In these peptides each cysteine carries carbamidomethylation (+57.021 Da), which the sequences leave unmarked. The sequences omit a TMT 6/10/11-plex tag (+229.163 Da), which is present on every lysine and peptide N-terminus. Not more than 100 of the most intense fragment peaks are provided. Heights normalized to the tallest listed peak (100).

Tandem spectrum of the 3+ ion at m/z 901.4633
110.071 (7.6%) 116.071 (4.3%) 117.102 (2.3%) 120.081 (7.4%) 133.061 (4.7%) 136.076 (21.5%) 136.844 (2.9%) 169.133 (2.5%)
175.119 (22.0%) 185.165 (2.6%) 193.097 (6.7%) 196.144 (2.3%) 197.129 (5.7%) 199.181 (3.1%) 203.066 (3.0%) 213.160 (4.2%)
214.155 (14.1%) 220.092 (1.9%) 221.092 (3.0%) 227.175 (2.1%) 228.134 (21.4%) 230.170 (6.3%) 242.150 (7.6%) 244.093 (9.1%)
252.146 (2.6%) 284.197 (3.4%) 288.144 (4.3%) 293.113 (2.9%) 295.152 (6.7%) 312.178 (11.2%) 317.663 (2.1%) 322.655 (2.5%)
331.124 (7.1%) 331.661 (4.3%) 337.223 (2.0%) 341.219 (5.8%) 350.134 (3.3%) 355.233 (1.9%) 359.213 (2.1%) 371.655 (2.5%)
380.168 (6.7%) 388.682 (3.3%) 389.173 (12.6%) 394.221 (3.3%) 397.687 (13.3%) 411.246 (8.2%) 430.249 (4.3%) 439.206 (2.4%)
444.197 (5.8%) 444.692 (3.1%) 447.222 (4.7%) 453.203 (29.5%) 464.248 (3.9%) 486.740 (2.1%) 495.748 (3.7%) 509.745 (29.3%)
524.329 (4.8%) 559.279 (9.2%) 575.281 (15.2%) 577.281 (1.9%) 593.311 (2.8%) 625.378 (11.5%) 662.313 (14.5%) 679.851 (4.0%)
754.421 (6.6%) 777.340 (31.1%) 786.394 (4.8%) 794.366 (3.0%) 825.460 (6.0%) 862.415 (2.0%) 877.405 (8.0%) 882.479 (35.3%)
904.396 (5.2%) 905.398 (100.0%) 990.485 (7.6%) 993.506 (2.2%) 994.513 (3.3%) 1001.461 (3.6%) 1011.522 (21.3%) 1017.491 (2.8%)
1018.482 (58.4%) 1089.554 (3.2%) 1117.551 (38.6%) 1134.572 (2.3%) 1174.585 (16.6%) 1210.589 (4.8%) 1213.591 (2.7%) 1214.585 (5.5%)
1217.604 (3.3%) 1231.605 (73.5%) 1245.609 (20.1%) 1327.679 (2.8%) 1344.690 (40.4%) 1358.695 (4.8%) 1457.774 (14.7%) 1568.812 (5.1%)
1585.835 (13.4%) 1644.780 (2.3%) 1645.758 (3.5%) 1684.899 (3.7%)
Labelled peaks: 175.119 -> y1, 312.178 -> y2, 411.246 -> y3, 524.329 -> y4, 625.378 -> y5, 754.421 -> y6, 825.460 -> y7, 882.479 -> y8, 1011.522 -> y9, 1174.585 -> y10, 1231.605 -> y11, 1344.690 -> y12, 1457.774 -> y13, 1585.835 -> y14, 1684.899 -> y15, 447.222 -> b2, 575.281 -> b3, 662.313 -> b4, 777.340 -> b5, 905.398 -> b6, 1018.482 -> b7, 1117.551 -> b8, 1245.609 -> b9, 1358.695 -> b10, 295.152 -> y2-NH3, 394.221 -> y3-NH3, 993.506 -> y9-H2O, 1213.591 -> y11-H2O, 1214.585 -> y11-NH3, 1568.812 -> y14-NH3, 1001.461 -> b7-NH3, 877.405 -> a6, 990.485 -> a7, 1089.554 -> a8, 1217.604 -> a9, 185.165 -> int(IV-CO), 193.097 -> int(GY-CO), 199.181 -> int(IL-CO), 203.066 -> int(SD), 213.160 -> int(IV), 214.155 -> int(QI-CO), 221.092 -> int(GY), 227.175 -> int(IL), 228.134 -> int(VQ), 242.150 -> int(QI), 244.093 -> int(DQ), 284.197 -> int(ILG), 293.113 -> int(YE), 331.124 -> int(QSD), 341.219 -> int(QIV), 350.134 -> int(GYE), 355.233 -> int(QIL), 110.071 -> immonium H, 136.076 -> immonium Y, 230.170 -> cleaved tag
Sequence: GCQSDQIVQILGYEGAETIVHR (99%)
PTMs: only the fixed ones; Elemental formula: C113[13C]4H189N32[15N]O38S; Bonds covered: 20 of 21; Measured neutral mass: 2701.368 Da

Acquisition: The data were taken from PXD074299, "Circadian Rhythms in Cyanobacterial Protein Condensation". The specimen is from Synechococcus elongatus PCC 7942 = FACHB-805. The study asks how the circadian clock controls glycogen metabolism in the cyanobacterium Synechococcus elongatus PCC 7942, focusing on rhythmic condensation of glycogen synthase GlgA. Cells collected at dawn and dusk were separated into insoluble pellet and soluble supernatant fractions, and their proteomes were compared by TMT-labelled quantitative proteomics. Sample details: strain: PCC 7942; time: dawn; extract: insoluble pellet fraction. Protein cleavage by trypsin. MS instrument: Orbitrap Fusion Lumos | fragmentation: HCD.